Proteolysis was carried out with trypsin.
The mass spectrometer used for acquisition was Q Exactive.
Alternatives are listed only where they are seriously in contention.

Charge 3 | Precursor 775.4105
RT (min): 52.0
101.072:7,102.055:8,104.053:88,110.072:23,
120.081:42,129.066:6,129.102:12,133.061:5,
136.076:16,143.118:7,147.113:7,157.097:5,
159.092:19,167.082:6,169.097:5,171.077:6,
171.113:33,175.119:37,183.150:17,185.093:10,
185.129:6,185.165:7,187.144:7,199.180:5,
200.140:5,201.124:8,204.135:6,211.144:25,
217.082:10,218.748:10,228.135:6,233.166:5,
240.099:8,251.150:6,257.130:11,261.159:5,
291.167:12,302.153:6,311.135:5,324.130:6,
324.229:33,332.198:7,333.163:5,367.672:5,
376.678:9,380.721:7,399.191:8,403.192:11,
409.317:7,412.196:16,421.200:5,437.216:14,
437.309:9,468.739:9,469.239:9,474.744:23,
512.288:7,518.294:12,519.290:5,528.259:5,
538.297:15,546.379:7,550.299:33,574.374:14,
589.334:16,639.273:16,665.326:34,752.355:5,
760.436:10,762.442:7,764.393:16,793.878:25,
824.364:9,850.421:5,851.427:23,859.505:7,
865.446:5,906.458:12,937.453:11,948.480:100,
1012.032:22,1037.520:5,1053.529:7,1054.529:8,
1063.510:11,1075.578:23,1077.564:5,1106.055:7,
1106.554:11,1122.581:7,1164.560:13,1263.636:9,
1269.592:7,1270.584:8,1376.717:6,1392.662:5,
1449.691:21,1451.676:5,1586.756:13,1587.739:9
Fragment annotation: 175.119 -> y1 | 437.216 -> y3 | 550.299 -> y4 | 665.326 -> y5 | 333.163 -> y5^2 | 764.393 -> y6 | 851.427 -> y7 | 948.480 -> y8 | 474.744 -> y8^2 | 1063.510 -> y9 | 1164.560 -> y10 | 1263.636 -> y11 | 1392.662 -> y12 | 1449.691 -> y13 | 1586.756 -> y14 | 793.878 -> y14^2 | 850.421 -> y15^2 | 1012.032 -> y18^2 | 1077.564 -> y19^2 | 1106.055 -> y20^2 | 171.113 -> b2 | 302.153 -> b3 | 512.288 -> b5 | 1376.717 -> b13 | 143.118 -> a2 | 157.097 -> int(PS-CO) | 167.082 -> int(PS-H2O) | 183.150 -> int(PL-CO) | 185.093 -> int(PS) | 201.124 -> int(VT) | 211.144 -> int(PL) | 217.082 -> int(TD) | 233.166 -> int(IF-CO) | 251.150 -> int(IH) | 261.159 -> int(IF) | 324.130 -> int(HGE) | 324.229 -> int(PLL) | 399.191 -> int(DPSV) | 574.374 -> int(PLLIH) | 102.055 -> E immonium | 104.053 -> M immonium | 110.072 -> H immonium | 120.081 -> F immonium | 1106.554 -> y20^2 iso1
Proposed peptide: IGMPLLIHGEVTDPSVDIFDR (prob. 0.90)
Modified residues: none
Formula: C104H166N26O32S
Calculated mass: 2323.1882 Da
Error: +9.2 ppm
Intensity explained: 63%
Bonds covered: 18 of 20
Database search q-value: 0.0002
Observed mass: 2323.210 Da
Residues the ladder does not order: P4-L5, F19-D20
Apparently also in the isolation window: QQAAFHSALVSEFMWANLSGK (3+), giving 147.113 -> y1 | 204.135 -> y2 | 291.167 -> y3 | 518.294 -> y5 | 589.334 -> y6 | 906.458 -> y8 | 1269.592 -> y11